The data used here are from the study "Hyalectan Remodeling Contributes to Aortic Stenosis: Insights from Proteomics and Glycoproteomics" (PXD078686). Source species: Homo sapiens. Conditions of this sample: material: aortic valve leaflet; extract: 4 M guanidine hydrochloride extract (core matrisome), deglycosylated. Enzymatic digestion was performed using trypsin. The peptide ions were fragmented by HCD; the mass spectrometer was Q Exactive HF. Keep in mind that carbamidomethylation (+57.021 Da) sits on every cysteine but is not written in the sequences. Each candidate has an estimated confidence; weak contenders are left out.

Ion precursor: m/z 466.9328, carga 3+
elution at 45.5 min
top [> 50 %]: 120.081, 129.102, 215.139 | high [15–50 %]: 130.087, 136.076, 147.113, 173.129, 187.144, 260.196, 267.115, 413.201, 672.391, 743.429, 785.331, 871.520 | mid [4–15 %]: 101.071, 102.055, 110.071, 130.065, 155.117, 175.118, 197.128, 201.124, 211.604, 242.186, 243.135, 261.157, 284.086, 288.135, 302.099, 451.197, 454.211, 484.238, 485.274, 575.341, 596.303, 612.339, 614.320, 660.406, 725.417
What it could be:
* LEGDIKAPSLDIK	confident
Modifications: none
Molecular formula: C62H107N15O21
Monoisotopic mass: 1397.7766 Da
Explained intensity: 55%
Source protein: Neuroblast differentiation-associated protein AHNAK (AHNAK, Q09666)
Position in protein: 3318-3330
Species: Homo sapiens
Neutral mass: 1397.777 Da
Residues whose order the peaks leave open: L1-E2, G3-I5, S9-D11
Fragment ions: immonium E 102.06, y1-H2O 129.10, y1-NH3 130.09, y1 147.11, a2 215.14, y2-H2O 242.19, b2 243.14, y2 260.20, internal EGD-H2O 284.09, internal EGD 302.10, internal PSLD 413.20, y5 575.34, y6 672.39, y7-H2O 725.42, y7 743.43, y8 871.52